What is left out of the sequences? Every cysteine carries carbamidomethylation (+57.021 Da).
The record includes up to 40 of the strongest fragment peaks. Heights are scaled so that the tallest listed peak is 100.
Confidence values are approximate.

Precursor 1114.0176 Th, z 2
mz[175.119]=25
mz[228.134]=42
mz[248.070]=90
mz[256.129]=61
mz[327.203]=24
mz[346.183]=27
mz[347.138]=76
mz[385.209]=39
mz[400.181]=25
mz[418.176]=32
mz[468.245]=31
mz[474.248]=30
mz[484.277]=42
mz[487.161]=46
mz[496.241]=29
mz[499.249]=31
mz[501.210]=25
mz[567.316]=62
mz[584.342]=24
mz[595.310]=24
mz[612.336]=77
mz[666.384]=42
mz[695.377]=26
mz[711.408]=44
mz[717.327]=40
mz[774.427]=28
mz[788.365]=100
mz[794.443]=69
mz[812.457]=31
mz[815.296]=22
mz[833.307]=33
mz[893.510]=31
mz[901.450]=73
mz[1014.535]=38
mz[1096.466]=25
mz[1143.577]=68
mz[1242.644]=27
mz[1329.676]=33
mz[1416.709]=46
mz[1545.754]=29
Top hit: SCVATYESSVEIIANEQGNR
Estimated confidence: high
Alternatives: none
PTMs: only the fixed ones
Molecular formula: C91H147N27O36S
Monoisotopic mass: 2226.0223 Da
Precursor mass error: -0.7 ppm
Cleavages seen: 14 of 19
Annotation: 788.365: y7, 248.070: b2, 347.138: b3, 901.450: y8, 1143.577: y10, 1416.709: y13, 717.327: y6, 1014.535: y9, 1329.676: y12, 418.176: b4, 1545.754: y14, 346.183: y3, 1242.644: y11, 501.210: b5-H2O, 175.119: y1

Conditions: Species of origin: Saccharomyces cerevisiae. Proteins were proteolysed with trypsin. Acquisition: HCD on Q Exactive HF.